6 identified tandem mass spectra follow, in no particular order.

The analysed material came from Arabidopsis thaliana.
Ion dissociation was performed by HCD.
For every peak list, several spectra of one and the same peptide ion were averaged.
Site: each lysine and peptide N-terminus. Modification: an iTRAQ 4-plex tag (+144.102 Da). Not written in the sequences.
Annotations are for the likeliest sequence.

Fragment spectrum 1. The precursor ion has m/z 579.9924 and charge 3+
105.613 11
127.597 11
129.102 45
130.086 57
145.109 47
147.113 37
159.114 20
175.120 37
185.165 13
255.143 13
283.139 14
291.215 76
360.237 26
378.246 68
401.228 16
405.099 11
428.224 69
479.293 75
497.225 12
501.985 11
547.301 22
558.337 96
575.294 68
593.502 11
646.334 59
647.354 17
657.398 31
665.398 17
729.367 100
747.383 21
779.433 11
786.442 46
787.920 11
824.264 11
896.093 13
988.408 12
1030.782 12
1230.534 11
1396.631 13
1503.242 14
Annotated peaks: cleaved tag 145.109; y1 291.215; y2-H2O 360.237; y2 378.246; b3 428.224; y3 479.293; a4 547.301; b4 575.294; b5 646.334; y11-NH3(2+) 647.354; y5 665.398; b6-H2O 729.367; b6 747.383; y6 779.433
Peptide: GPEFATIVNSVTSK (high, 99%)

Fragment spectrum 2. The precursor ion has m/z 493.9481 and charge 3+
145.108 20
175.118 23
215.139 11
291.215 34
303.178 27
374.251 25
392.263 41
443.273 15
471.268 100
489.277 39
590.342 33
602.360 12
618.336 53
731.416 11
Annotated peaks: cleaved tag 145.108; y1 291.215; b2 303.178; y2-H2O 374.251; y2 392.263; a4 443.273; b4 471.268; y3-H2O 489.277; a5 590.342; y4-H2O 602.360; b5 618.336; b6 731.416
Peptide: SAPAFIELDTK (high, 99%)

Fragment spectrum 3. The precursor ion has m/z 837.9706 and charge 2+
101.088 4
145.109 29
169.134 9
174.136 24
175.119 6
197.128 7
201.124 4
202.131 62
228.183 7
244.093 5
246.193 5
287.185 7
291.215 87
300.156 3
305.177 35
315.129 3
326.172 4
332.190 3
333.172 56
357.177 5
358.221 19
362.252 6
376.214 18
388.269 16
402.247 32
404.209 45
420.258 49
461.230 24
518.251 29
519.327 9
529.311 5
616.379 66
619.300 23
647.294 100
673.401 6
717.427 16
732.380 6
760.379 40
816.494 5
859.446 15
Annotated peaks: cleaved tag 145.109; internal PV-CO 169.134; a1 174.136; internal PV 197.128; internal VT 201.124; b1 202.131; internal GGE 244.093; y1 291.215; internal GEI 300.156; a2 305.177; internal AGGE 315.129; internal PVE 326.172; b2 333.172; internal GGEI 357.177; a3 376.214; y2-H2O 402.247; b3 404.209; y2 420.258; b4 461.230; b5 518.251; y3 519.327; y4 616.379; a6 619.300; b6 647.294; y5 717.427; a7 732.380; b7 760.379; y6 816.494; b8 859.446
Peptide: GMAGGEIVVTPVEK (high, 99%)

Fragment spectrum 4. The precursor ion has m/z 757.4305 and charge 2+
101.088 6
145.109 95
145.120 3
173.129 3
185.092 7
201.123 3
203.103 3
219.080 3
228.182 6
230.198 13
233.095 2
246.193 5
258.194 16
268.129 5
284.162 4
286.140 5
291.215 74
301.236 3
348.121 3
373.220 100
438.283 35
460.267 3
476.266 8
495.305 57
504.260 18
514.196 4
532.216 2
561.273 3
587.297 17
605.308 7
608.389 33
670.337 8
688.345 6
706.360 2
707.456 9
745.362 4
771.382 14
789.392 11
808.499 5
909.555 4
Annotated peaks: cleaved tag 145.109; internal TV-CO 173.129; internal TT-H2O 185.092; internal TV 201.123; internal TT 203.103; a1 230.198; internal MT 233.095; b1 258.194; y1 291.215; internal DMT 348.121; b2 373.220; y2 438.283; a3 476.266; y3 495.305; b3 504.260; b4-H2O 587.297; b4 605.308; y4 608.389; b5-H2O 688.345; b5 706.360; y5 707.456; b6-H2O 789.392; y6 808.499; y7 909.555
Peptide: IDMTTTVLGFK (high, 99%)

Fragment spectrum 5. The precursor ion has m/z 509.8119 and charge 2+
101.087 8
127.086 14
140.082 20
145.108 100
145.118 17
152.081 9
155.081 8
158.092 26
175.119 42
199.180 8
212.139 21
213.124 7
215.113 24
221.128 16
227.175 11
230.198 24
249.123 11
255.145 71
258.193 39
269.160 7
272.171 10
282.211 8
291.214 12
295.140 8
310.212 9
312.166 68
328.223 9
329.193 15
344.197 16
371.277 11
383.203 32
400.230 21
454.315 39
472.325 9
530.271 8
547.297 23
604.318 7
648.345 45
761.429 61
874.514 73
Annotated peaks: internal GP-CO 127.086; cleaved tag 145.108; internal GP 155.081; y1-NH3 158.092; y1 175.119; internal TF-CO 221.128; a1 230.198; internal TF 249.123; y2-NH3 255.145; b1 258.193; y2 272.171; y3-NH3 312.166; y3 329.193; b2 371.277; y4-NH3 383.203; y4 400.230; b3-H2O 454.315; b3 472.325; y5-NH3 530.271; y5 547.297; y6 648.345; y7 761.429
Peptide: LLTFAGPR (high, 99%)

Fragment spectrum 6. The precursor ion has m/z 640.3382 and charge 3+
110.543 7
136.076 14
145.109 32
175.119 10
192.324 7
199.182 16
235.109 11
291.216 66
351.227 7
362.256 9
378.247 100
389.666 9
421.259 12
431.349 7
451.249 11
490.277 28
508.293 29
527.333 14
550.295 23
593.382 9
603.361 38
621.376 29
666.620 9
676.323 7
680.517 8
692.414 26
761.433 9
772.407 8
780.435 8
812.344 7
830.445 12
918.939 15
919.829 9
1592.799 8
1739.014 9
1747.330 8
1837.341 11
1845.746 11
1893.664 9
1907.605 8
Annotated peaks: Y immonium 136.076; cleaved tag 145.109; y1 291.216; y2 378.247; b2 421.259; b3-H2O 490.277; b3 508.293; y4 550.295; a4 593.382; b4-H2O 603.361; b4 621.376; b5 692.414; b6-H2O 761.433
Peptide: LYSIASSAIGDFGDSK (fairly high, 90%)